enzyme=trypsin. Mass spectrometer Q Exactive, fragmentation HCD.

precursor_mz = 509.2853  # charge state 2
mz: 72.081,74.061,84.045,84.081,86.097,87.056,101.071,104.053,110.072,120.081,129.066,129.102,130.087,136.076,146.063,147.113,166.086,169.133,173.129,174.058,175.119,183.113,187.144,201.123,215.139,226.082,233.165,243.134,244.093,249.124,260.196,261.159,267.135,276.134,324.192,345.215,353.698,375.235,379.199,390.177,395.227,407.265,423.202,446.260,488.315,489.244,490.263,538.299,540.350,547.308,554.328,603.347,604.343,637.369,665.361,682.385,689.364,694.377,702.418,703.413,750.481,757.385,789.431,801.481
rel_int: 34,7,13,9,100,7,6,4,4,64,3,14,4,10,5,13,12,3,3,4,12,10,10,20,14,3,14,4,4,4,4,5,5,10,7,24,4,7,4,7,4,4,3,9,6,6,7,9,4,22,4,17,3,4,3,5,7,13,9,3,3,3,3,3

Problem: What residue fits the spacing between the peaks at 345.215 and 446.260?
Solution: The gap is 101.045, which matches threonine (T), residue mass 101.048.

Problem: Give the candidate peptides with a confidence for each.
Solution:
#1 (-17.03)-QVLFTTPTK (0.98)

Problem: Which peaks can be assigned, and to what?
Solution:
- 72.081: imm V
- 74.061: imm T
- 84.045: a1+
- 84.081: imm K-NH3
- 86.097: imm L/I
- 101.071: imm Q
- 120.081: imm F
- 129.102: y1-H2O+
- 130.087: y1-NH3+
- 147.113: y1+
- 183.113: a2+
- 233.165: internal LF-CO
- 249.124: internal FT
- 261.159: internal LF
- 324.192: b3+
- 345.215: y3+
- 395.227: y7-H2O++
- 446.260: y4+
- 547.308: y5+
- 694.377: y6+

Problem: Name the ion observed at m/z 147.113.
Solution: m/z 147.113: y1+, the last residue (K), charge 1+.

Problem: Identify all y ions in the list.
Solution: y1, y3, y4, y5 and y6.

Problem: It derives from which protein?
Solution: FAS1 domain-containing protein (PSYICH_LOCUS11310, A0A9P0D619), residues 99 to 107.